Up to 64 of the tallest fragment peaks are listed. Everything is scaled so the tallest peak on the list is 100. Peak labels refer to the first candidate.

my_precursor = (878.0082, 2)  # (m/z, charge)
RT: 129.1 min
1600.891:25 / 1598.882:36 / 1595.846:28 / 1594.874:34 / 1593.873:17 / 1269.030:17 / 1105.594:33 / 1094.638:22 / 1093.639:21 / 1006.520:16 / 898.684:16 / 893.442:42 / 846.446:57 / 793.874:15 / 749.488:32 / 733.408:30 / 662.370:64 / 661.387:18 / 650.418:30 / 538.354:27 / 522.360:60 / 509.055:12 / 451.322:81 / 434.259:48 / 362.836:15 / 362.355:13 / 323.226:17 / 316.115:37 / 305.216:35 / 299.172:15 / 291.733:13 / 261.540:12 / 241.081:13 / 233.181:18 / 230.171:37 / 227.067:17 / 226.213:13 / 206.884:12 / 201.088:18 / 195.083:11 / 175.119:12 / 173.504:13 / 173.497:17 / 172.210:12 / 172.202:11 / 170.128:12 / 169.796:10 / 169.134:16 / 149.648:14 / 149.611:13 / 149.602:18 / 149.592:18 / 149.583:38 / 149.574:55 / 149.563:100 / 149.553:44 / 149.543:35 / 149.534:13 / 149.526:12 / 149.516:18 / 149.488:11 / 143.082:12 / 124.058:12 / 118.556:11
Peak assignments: y1 +K[TMTpro] 451.322, y2 +A 522.360, y3 +Q 650.418, y4 +V 749.488, y7 +AC[Carbamidomethyl]I 1093.639, y9(2+) +ID 661.387, b1 +[TMTpro]-E 434.259, b3 +ID 662.370, b4 +A 733.408, b5 +C[Carbamidomethyl] 893.442, b6 +I 1006.520, b7 +V 1105.594, internal-VQA 299.172, intact tag 305.216, y7 13C 1094.638
Peptide matches:
- [TMTpro]-EIDAC[Carbamidomethyl]IVQAK[TMTpro]: 90%
PTMs: a TMTpro tag on the N-terminus, carbamidomethylation on C5 and a TMTpro tag on K10
Theoretical neutral mass: 1753.9894 Da
Error: +7.1 ppm
Matched intensity: 34%
Bond coverage: 8 of 9
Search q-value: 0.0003
Protein match: Receptor expression-enhancing protein 4 (Reep4, Q8K072)
Taxon: Mus musculus
Neutral mass: 1754.002 Da
Order taken from the database: I2-D3

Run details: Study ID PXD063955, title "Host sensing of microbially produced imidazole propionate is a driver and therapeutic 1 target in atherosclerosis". The sample was taken from Mus musculus. The proteins had been digested by trypsin. MS instrument: Orbitrap Fusion | fragmentation: HCD.